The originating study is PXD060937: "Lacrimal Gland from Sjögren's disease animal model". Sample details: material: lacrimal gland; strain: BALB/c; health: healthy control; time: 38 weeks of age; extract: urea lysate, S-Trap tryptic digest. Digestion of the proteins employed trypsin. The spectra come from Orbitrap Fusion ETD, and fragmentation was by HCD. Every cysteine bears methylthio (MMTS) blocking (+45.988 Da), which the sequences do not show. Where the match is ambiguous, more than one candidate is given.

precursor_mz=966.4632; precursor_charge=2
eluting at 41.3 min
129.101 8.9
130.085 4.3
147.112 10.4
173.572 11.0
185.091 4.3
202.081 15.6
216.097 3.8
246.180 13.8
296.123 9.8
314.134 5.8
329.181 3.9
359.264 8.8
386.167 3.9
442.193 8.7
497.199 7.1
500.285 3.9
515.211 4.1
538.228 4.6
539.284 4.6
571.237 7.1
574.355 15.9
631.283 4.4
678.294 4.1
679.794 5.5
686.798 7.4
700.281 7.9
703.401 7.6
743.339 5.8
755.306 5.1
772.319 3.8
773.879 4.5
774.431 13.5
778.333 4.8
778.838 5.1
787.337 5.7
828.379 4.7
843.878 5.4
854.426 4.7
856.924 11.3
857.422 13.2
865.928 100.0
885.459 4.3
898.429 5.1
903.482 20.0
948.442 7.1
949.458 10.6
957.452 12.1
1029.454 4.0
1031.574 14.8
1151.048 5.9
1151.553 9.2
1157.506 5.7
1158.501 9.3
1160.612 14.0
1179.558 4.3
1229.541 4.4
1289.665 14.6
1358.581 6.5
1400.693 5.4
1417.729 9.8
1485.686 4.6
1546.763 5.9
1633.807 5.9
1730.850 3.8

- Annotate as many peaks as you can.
  y15++ (865.928) | y8+ (903.482) | y5+ (574.355) | b2+ (202.081) | y9+ (1031.574) | y11+ (1289.665) | y10+ (1160.612) | y2+ (246.180) | y7+ (774.431) | y15-NH3++ (857.422) | precursor-H2O++ (957.452) | y15-H2O++ (856.924) | y1+ (147.112) | int(PSE-H2O) (296.123) | y12+ (1417.729) | b10+ (1158.501) | y1-H2O+ (129.101) | y3+ (359.264) | int(PSEQ) (442.193) | int(PSEQEE) (700.281) | y6+ (703.401) | b10-NH3++ (571.237) | b5-H2O+ (497.199) | b12+ (1358.581) | y14+ (1633.807) | y13+ (1546.763) | int(PSE) (314.134) | b14++ (787.337) | b12++ (679.794) | y12-NH3+ (1400.693) | b15++ (843.878) | b14-H2O++ 13C (778.838) | b14-H2O++ (778.333) | y13++ (773.879) | b11+ (1229.541) | y8-H2O+ (885.459) | y1-NH3+ (130.085) | int(PS) (185.091) | b5+ (515.211) | b9+ (1029.454) | int(KEA) (329.181) | b4+ (386.167) | b7+ (772.319) | int(SQ) (216.097) | y15+ (1730.850)

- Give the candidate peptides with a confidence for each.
  SNPSEQEEKEAESQLVK
Estimated probability: 99%
Runners-up: none

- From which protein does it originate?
  DnaJ homolog subfamily C member 3 (Dnajc3, Q91YW3), residues 134 to 150.

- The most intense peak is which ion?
  That's y15++ at m/z 865.928, in other words the last 15 residues (PSEQEEKEAESQLVK), charge 2+.